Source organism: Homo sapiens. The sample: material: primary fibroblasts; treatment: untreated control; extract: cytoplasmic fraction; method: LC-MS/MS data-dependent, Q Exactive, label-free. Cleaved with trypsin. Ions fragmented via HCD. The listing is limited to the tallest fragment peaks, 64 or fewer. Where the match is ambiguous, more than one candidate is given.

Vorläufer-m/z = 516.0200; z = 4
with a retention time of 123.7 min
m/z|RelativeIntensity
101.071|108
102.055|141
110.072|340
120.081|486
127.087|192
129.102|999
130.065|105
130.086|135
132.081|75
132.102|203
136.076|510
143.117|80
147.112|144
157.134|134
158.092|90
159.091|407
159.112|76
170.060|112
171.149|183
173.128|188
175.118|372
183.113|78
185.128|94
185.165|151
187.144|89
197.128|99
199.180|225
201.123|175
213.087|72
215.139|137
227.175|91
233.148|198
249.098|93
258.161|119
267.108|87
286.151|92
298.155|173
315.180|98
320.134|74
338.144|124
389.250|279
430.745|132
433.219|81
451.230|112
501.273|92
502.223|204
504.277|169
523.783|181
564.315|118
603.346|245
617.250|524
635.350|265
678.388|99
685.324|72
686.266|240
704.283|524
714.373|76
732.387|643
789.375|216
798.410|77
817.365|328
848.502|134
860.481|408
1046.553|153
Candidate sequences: {"RTEDDSLVVWKEVDLTR": 0.99}
Calculated monoisotopic mass: 2060.0538 Da | Share of listed intensity explained: 50% | Taxon: Homo sapiens | Observed mass: 2060.051 Da | Residues whose order the peaks leave open: R1-D4, L15-T16
Ion assignments:
102.055,imm. E
158.092,y_1-NH3
159.091,imm. W
173.128,int SL-CO
175.118,y_1
183.113,int SL-H2O
187.144,int LT-CO
197.128,int LT-H2O
201.123,int SL
215.139,int LT
315.180,int WK
389.250,y_3
430.745,y_7(2+)
502.223,b_4
504.277,y_4
523.783,y_8(2+)
564.315,y_9-H2O(2+)
603.346,y_5
617.250,b_5
686.266,b_6-H2O
704.283,b_6
714.373,y_6-H2O
732.387,y_6
789.375,a_7
817.365,b_7
860.481,y_7
1046.553,y_8